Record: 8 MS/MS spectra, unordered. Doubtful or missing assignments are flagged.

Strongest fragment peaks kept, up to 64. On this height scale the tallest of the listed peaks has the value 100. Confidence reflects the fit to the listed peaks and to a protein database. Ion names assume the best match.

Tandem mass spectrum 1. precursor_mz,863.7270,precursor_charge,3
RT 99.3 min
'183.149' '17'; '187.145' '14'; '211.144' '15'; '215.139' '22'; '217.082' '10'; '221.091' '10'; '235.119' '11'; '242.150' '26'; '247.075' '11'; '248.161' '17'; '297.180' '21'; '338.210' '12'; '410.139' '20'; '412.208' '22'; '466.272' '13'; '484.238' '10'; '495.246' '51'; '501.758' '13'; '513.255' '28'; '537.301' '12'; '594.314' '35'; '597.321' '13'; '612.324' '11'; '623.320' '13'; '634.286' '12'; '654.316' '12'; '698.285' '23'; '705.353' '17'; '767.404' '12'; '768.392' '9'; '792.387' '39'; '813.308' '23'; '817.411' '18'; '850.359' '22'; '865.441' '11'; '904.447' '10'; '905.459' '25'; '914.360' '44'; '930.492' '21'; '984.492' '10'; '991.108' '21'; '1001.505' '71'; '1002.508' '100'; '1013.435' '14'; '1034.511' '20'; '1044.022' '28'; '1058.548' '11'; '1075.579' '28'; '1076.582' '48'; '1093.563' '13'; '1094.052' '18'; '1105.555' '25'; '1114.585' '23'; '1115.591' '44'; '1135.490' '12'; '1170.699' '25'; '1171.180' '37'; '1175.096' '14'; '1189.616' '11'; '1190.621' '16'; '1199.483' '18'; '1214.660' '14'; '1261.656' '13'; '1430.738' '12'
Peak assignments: 248.161 is y2 +TK; 698.285 is y6; 813.308 is y7 +D; 914.360 is y8 +T; 1013.435 is y9 +V; 1199.483 is y11 +GE; 221.091 is b2 +YG; 817.411 is b8; 930.492 is b9 +I; 634.286 is y6-CH4SO; 850.359 is y8-CH4SO; 1135.490 is y11-CH4SO
Candidate: YGLPDSLAILSEMGEVTDGM[Oxidation]MDTK [45%]; YGLPDSLAILSEMGEVTDGMM[Oxidation]DTK [45%]
Localization is not certain.

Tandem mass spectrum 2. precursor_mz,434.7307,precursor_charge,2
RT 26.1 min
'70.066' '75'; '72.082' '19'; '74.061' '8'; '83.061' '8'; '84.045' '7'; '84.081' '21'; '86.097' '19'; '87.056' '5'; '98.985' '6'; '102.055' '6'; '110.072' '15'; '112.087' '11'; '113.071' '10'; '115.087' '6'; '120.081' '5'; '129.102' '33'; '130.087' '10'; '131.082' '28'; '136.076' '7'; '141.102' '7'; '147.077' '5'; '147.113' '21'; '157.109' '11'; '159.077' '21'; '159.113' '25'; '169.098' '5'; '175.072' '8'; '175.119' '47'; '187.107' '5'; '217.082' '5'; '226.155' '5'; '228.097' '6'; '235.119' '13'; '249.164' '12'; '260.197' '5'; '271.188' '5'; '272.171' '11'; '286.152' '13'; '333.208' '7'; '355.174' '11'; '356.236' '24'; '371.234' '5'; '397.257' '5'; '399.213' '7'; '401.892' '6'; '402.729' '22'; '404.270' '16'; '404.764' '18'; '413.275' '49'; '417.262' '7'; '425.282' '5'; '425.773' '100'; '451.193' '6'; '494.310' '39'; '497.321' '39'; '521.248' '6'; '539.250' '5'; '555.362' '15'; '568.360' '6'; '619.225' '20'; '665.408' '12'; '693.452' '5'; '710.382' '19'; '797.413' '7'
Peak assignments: 147.113 is y1 +K; 260.197 is y2 +I; 397.257 is y3 +H; 494.310 is y4 +P; 710.382 is y6 +SE; 797.413 is y7 +S; 399.213 is y7(2+); 159.077 is b2 +AS; 129.102 is y1-H2O; 130.087 is y1-NH3; 228.097 is b3-H2O; 131.082 is a2; 451.193 is int(SEPH); 70.066 is immonium P; 84.045 is immonium E-H2O; 84.081 is immonium K-NH3; 86.097 is immonium L/I; 102.055 is immonium E; 110.072 is immonium H
Candidate: ASSEPHIK [99%]

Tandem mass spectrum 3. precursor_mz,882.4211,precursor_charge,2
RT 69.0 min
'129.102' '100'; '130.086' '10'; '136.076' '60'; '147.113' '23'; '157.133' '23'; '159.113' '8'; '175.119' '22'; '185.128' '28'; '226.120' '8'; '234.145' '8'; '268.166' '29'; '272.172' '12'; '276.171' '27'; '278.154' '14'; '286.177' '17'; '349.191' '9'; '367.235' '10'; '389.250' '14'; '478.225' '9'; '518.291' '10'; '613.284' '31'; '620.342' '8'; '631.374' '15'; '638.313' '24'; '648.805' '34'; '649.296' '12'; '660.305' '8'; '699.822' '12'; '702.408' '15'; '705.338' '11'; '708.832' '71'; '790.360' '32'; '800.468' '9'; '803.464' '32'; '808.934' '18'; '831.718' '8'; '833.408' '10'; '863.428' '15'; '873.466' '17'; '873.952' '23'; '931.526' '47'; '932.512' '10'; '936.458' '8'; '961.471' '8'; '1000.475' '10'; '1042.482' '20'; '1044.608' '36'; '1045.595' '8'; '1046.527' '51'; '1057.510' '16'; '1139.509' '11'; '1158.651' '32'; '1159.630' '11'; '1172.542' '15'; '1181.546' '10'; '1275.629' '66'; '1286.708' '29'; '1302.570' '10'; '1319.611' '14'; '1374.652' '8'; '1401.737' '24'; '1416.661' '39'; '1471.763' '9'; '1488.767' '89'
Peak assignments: 147.113 is y1 +K; 278.154 is y2 +M; 349.191 is y3 +A; 620.342 is y6 +GTL; 863.428 is y8 +NE; 1057.510 is y10 +GH; 1172.542 is y11 +D; 1319.611 is y12 +F; 660.305 is y12(2+); 1416.661 is y13 +P; 708.832 is y13(2+); 790.360 is y14(2+) +Y; 185.128 is b2 +AI; 1302.570 is b12; 129.102 is y1-H2O; 130.086 is y1-NH3; 699.822 is b13-NH3(2+); 157.133 is a2; 268.166 is int(TLA-H2O); 286.177 is int(TLA); 136.076 is immonium Y
Candidate: AIYPFDGHNEGTLAMK [99%]

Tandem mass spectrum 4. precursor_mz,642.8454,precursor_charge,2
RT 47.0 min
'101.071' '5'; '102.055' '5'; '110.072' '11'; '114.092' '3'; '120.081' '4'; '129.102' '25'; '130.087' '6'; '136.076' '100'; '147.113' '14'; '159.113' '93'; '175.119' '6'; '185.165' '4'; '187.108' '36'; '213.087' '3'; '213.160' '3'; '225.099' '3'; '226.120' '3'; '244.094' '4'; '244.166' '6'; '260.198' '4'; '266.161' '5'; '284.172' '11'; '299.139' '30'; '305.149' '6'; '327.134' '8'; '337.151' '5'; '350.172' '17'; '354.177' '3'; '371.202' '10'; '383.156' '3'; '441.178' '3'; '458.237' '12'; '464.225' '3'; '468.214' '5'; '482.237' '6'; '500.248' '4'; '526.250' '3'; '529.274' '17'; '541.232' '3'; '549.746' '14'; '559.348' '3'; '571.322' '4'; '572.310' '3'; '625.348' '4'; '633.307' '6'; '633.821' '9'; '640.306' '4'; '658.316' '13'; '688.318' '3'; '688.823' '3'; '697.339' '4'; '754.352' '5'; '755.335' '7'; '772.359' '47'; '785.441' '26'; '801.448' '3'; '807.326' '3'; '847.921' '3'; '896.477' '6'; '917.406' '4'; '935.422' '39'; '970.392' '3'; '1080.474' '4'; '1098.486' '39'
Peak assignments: 147.113 is y1 +K; 260.198 is y2 +L; 559.348 is y5 +GLE; 785.441 is y7 +PE; 244.094 is b2 +EN; 500.248 is b4 +KQ; 129.102 is y1-H2O; 130.087 is y1-NH3; 896.477 is y8-NH3; 354.177 is b3-H2O; 482.237 is b4-H2O; 102.055 is a1; 101.071 is immonium Q
Candidate: ENKQPEGLELK [90%]

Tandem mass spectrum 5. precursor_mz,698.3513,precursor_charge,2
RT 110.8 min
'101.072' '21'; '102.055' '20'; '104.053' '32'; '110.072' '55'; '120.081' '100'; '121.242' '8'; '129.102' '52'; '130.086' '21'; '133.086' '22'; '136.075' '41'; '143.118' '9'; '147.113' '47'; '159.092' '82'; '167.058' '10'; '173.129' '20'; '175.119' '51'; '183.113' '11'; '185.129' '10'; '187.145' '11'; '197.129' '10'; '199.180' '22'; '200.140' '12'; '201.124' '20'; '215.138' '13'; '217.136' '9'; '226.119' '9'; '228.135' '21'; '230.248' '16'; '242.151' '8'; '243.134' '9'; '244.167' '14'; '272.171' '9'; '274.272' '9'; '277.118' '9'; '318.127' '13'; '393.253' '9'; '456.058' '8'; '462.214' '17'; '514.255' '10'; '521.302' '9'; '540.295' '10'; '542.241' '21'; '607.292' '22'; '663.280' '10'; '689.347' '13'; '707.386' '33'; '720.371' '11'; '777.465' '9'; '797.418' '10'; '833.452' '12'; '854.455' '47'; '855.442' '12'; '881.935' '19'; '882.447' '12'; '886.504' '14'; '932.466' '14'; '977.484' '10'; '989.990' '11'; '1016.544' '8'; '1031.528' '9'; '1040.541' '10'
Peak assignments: 147.113 is y1 +K; 393.253 is y3 +FV; 521.302 is y4 +Q; 707.386 is y5 +W; 854.455 is y6 +F; 1040.541 is y7 +W; 542.241 is b4; 129.102 is y1-H2O; 130.086 is y1-NH3; 197.129 is a2; 689.347 is precursor-H2O(2+); 462.214 is int(FWQ); 101.072 is immonium Q; 104.053 is immonium M; 120.081 is immonium F; 159.092 is immonium W
Candidate: [Gln->pyro-Glu]-QIMWFWQFVK [99%]

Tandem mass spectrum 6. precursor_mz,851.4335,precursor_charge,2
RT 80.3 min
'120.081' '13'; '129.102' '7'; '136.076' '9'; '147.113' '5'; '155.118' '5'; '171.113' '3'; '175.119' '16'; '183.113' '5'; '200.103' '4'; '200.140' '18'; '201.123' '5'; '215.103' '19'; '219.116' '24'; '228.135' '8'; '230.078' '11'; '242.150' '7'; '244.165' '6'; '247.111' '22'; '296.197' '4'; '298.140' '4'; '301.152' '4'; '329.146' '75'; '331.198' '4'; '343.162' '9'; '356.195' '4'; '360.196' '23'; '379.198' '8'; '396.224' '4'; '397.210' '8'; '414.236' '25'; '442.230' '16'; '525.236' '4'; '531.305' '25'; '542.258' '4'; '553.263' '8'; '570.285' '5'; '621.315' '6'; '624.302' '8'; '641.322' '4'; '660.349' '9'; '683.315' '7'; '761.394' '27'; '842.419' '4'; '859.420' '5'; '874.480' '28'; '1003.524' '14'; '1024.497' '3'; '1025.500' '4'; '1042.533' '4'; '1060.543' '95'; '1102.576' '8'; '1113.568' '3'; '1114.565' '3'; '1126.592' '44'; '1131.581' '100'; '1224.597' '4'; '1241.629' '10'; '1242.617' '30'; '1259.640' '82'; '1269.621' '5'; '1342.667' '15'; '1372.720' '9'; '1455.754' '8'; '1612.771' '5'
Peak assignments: 147.113 is y1 +K; 244.165 is y2 +P; 331.198 is y3 +S; 1126.592 is y10; 1342.667 is y12 +SE; 1455.754 is y13 +I; 247.111 is b2 +M[Oxidation]V; 360.196 is b3 +I; 129.102 is y1-H2O; 183.113 is b2-CH4SO; 296.197 is b3-CH4SO; 219.116 is a2; 842.419 is precursor-H2O(2+)
Candidate: M[Oxidation]VISEPGLNWDISPK [95%]
Another precursor seems to contribute: VDNIQAGELTEGIWR, charge 2, m/z 850.93; its peaks: 175.119 is y1; 215.103 is b2; 329.146 is b3; 442.230 is b4; 531.305 is y4; 570.285 is b5; 660.349 is y5; 761.394 is y6; 874.480 is y7; 1003.524 is y8; 1060.543 is y9; 1131.581 is y10; 1259.640 is y11; 1372.720 is y12

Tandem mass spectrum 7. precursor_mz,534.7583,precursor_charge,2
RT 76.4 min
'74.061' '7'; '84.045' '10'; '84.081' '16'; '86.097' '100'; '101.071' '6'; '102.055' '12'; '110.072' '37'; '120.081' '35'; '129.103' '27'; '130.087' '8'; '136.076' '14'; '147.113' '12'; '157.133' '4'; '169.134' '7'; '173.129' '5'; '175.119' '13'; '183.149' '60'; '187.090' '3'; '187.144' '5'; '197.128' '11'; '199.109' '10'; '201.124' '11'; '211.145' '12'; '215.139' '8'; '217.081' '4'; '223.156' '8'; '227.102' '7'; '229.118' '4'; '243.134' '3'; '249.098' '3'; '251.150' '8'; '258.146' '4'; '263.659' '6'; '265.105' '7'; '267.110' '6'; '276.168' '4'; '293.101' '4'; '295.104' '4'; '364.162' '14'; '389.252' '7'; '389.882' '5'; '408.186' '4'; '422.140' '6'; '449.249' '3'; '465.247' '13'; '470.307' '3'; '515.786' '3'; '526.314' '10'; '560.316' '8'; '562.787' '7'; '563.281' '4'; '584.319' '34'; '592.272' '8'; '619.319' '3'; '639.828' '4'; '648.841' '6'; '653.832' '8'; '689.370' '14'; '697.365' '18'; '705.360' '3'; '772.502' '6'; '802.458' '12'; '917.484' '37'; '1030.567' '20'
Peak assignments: 147.113 is y1 +K; 217.081 is b2 +TD; 592.272 is b5 +IFD; 129.103 is y1-H2O; 130.087 is y1-NH3; 74.061 is a1; 84.081 is immonium K-NH3; 86.097 is immonium L/I; 120.081 is immonium F
Candidate: TDIFDGC[Carbamidomethyl]IK [90%]

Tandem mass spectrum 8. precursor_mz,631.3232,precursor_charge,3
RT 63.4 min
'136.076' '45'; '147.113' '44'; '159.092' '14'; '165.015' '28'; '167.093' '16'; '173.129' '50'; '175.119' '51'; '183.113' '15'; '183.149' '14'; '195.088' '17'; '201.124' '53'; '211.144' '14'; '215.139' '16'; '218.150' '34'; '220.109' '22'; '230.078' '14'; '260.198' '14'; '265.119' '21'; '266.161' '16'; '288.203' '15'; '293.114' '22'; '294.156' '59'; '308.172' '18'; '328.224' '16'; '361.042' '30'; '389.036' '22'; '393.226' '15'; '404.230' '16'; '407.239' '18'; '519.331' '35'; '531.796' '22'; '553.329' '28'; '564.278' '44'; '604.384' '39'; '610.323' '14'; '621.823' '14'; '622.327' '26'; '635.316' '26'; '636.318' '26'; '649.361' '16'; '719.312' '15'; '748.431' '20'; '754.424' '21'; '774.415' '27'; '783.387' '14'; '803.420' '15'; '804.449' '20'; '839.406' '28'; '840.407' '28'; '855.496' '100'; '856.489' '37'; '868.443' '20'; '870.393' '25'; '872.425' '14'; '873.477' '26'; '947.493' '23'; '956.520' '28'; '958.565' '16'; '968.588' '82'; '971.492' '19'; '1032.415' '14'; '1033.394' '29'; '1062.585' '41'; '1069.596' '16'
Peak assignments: 147.113 is y1 +K; 260.198 is y2 +L; 407.239 is y3 +M[Oxidation]; 649.361 is y5 +LE; 748.431 is y6 +V; 958.565 is y8 +PL; 870.393 is b7-CH4SO
Candidate: EM[Oxidation]REDEKPLVLEM[Oxidation]LK [90%]

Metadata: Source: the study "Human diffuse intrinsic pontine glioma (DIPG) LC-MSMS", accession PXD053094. In terms of species, the sample is from Homo sapiens. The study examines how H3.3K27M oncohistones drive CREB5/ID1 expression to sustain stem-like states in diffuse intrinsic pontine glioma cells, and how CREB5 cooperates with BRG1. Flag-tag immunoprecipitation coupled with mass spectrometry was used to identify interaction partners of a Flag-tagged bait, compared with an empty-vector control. Experimental condition: material: anti-Flag immunoprecipitate from whole-cell lysate; extract: Flag affinity pull-down, SDS-PAGE gel bands. The digesting enzyme was trypsin. Spectra were acquired by HCD fragmentation; the instrument was Q Exactive HF.